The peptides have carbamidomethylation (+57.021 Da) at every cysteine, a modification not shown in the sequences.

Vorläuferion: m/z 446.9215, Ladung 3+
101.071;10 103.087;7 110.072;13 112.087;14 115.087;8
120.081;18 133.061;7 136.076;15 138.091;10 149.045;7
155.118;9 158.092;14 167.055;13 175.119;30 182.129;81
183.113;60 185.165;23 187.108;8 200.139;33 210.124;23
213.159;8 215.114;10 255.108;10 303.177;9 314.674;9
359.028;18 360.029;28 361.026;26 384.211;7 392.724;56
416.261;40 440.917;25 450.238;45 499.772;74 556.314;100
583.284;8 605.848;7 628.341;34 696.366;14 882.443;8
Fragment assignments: 175.119 = y1, 303.177 = y3, 416.261 = y4, 628.341 = y6, 314.674 = y6++, 392.724 = y7++, 450.238 = y8++, 499.772 = y9++, 556.314 = y10++, 605.848 = y11++, 158.092 = y1-NH3, 215.114 = y2-NH3, 384.211 = y7-NH3++, 882.443 = y8-NH3, 210.124 = b2-H2O, 101.071 = a1, 200.139 = a2, 440.917 = p-H2O+++, 185.165 = int. VL-CO, 213.159 = int. VL, 112.087 = imm R-NH3
Putative IDs:
  QVLVDRPDLAGR [0.99]
Monoisotopic mass: 1337.7415 Da; Mass error: +0.8 ppm; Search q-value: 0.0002; Residues the ladder does not order: P7-D8, A10-G11

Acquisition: Sample species: Synechococcus elongatus PCC 7942 = FACHB-805. The sample: strain: PCC 7942; material: isolated thylakoid membranes; genotype: wild type; medium: BG11; treatment: growth light (40 µmol photons m-2 s-1); time: 14 days. Protease for the digest: trypsin. Data acquired on Q Exactive.